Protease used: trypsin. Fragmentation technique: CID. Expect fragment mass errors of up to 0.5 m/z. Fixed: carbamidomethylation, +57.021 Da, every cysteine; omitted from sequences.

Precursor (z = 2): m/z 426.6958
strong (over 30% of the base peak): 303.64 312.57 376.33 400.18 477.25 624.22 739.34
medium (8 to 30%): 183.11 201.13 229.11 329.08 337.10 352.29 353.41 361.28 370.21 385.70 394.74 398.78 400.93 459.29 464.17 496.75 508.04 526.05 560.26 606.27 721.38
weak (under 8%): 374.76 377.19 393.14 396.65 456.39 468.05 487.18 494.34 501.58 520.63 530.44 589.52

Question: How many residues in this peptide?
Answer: Residues: 7.

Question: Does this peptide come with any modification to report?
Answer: Modified: yes (oxidation on M3).

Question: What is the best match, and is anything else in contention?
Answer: LDM[Oxidation]TSNR, 98%

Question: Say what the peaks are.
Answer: a2 (201.13); b2 (229.11); y5 2+ (312.57); y6 2+ (370.21); y3 or b3 (376.33); y4-H2O or b4-H2O (459.29); y4 (477.25); y5-H2O (606.27); y5 (624.22); y6 (739.34)

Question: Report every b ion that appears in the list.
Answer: b2.

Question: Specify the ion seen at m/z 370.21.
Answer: Peak m/z 370.21 -> y6 2+: the last 6 residues (DMTSNR), charge 2+.